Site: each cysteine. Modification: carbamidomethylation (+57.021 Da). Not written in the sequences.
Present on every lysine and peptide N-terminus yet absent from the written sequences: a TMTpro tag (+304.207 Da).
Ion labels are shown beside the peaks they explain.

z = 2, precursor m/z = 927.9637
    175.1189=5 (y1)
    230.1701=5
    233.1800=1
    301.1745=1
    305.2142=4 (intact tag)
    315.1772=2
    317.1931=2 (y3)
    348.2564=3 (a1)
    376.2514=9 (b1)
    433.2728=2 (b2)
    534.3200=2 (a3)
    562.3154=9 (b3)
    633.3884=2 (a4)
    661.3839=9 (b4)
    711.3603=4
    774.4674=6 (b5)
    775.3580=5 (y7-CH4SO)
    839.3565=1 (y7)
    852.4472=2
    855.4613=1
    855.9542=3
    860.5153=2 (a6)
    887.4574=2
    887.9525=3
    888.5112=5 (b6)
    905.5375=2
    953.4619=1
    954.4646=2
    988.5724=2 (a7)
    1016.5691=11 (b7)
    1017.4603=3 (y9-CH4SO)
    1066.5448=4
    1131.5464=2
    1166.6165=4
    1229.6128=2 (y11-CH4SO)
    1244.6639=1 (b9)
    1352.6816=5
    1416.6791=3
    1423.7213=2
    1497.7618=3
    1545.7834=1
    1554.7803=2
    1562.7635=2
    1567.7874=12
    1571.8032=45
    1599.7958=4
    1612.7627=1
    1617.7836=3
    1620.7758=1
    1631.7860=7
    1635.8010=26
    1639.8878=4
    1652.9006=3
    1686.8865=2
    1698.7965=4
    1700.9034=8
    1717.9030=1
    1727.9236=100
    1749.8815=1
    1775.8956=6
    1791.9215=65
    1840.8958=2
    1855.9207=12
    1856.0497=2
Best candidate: AGEVLNQPMM[Oxidation]M[Oxidation]AAR [75%]; else AGEVLNQPM[Oxidation]MM[Oxidation]AAR [10%]; else AGEVLNQPM[Oxidation]M[Oxidation]MAAR [5%]
Protein: Vinculin (VCL, A0A9F2N7E9) | Location: 890-903 | Neutral mass: 1853.913 Da

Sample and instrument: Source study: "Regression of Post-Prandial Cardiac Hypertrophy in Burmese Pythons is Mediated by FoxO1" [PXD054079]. Sampled organism(s): Python bivittatus. Peptides were generated by digestion with trypsin. Mass spectrometer: Q Exactive HF-X. Peaks come from MaxQuant's processed lists, in which most multiply charged fragments are given as 1+.